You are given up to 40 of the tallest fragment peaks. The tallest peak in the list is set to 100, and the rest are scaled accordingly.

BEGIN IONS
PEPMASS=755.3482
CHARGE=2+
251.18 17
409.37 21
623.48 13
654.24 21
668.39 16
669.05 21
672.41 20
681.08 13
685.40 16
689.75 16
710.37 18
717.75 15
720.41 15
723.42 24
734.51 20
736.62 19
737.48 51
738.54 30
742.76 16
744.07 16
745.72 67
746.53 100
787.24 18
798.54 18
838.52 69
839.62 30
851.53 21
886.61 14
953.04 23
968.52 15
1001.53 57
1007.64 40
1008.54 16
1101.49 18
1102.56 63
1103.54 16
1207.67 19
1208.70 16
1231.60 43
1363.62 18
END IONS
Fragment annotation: 409.37 y(3) +YVK, 723.42 y(6) +SNI, 838.52 y(7) +D, 1001.53 y(8) +Y, 1102.56 y(9) +T, 1231.60 y(10) +E, 672.41 b(5), 787.24 b(6) +D, 1101.49 b(9) +SNI, 1363.62 b(11) +YV, 681.08 y(11)-H2O^2+, 654.24 b(5)-H2O, 251.18 a(2), 746.53 p-H2O^2+, 839.62 y(7) M+1, 1103.54 y(9) M+1
Top hit: MFETYDSNIYVK
Conf.: very strong, 99%
Elemental formula: C69H100N14O22S
Error: -2.6 ppm
Bond coverage: 7 of 11
Observed mass: 1508.682 Da
Stretches of unproven order: M1-F2, S7-I9, Y10-V11

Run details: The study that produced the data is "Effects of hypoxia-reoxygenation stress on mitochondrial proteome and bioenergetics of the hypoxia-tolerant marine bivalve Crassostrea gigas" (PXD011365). The specimen is from Magallana gigas. The sample: material: gill mitochondria; extract: phosphoprotein-enriched mitochondrial proteins. The digestion used trypsin. Expect fragment mass errors of up to 0.5 m/z.